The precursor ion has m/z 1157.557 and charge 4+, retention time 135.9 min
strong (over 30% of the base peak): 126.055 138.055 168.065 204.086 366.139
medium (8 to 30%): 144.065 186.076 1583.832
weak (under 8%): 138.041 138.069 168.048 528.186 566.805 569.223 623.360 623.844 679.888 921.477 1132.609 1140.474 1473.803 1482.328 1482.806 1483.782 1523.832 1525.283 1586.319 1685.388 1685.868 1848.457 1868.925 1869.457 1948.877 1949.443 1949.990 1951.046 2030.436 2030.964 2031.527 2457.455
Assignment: unidentified

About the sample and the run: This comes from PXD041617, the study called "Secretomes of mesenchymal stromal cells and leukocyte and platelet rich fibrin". Taxon: Homo sapiens. Sample conditions: material: L-PRF conditioned medium; extract: conditioned medium, 3 kDa ultrafiltration. The proteins had been digested by trypsin. Peptides were fragmented with HCD and the spectra were recorded on LTQ Orbitrap Elite.